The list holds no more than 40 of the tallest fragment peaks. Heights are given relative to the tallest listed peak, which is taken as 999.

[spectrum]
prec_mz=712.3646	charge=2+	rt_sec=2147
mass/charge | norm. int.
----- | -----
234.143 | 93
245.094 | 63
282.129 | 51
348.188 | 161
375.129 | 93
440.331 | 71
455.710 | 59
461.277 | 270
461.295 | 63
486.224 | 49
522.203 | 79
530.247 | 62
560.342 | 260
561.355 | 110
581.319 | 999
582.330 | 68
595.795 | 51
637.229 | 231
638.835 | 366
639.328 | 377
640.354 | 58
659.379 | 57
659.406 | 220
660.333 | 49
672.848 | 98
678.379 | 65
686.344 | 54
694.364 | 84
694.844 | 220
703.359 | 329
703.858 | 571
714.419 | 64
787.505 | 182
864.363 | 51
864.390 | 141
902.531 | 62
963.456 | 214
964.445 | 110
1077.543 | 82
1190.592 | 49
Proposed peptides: {"FDGW[Oxidation]DKVVLNSK": "likely, 75%"}
Marked peaks: 234.143 = y(2) | 245.094 = b(2)-H2O | 348.188 = y(3) | 375.129 = int(DGW[Oxidation]) | 461.277 = y(4) | 522.203 = b(4) | 560.342 = y(5) | 581.319 = y(10)²⁺ | 595.795 = b(10)²⁺ | 637.229 = b(5) | 638.835 = y(11)²⁺ | 659.406 = y(6) | 703.359 = parent-H2O²⁺ | 703.858 = parent-NH3²⁺ | 787.505 = y(7) | 864.390 = b(7) | 902.531 = y(8) | 963.456 = b(8) | 1190.592 = b(10)

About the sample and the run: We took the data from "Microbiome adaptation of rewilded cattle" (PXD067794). Organism(s): Bos taurus. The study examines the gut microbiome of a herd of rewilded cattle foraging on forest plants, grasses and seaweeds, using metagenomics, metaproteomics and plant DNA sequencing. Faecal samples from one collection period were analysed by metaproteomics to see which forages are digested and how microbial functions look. Conditions of this sample: material: feces; setting: rewilded free-ranging herd, forest and coastal foraging; extract: microbial cell protein, in-gel tryptic digest. Protein cleavage by trypsin. For these measurements the instrument was timsTOF Pro.